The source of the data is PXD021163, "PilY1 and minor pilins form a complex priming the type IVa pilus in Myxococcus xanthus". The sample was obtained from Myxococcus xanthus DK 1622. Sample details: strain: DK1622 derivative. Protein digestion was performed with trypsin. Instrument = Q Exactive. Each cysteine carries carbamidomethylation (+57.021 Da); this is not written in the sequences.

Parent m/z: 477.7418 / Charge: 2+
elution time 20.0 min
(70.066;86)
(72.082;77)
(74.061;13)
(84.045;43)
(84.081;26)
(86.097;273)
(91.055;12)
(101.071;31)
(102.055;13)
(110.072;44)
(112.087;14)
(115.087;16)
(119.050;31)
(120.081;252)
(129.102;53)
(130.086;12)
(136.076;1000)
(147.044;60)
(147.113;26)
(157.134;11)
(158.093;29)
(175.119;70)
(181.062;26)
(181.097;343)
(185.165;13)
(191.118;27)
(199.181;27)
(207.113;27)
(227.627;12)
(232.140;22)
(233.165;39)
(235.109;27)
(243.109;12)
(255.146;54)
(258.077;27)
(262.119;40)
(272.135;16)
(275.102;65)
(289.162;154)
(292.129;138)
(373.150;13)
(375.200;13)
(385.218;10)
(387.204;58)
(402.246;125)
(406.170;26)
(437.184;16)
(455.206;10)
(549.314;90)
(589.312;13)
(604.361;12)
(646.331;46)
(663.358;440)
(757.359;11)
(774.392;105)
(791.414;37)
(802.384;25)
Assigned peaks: 175.119: y(1) +R, 232.140: y(2) +G, 289.162: y(3) +G, 402.246: y(4) +I, 549.314: y(5) +F, 663.358: y(6) +N, 791.414: y(7) +Q, 292.129: b(2) +YQ, 406.170: b(3) +N, 158.093: y(1)-NH3, 272.135: y(3)-NH3, 385.218: y(4)-NH3, 646.331: y(6)-NH3, 774.392: y(7)-NH3, 275.102: b(2)-NH3, 243.109: int. QN, 262.119: int. NF, 375.200: int. NFI, 84.045: imm Q-NH3, 86.097: imm L/I, 101.071: imm Q, 112.087: imm R-NH3, 120.081: imm F, 136.076: imm Y
Rank 1: YQNFIGGR - secure, 99%
Modifications: none
Molecular formula: C43H63N13O12
Error: -3.0 ppm
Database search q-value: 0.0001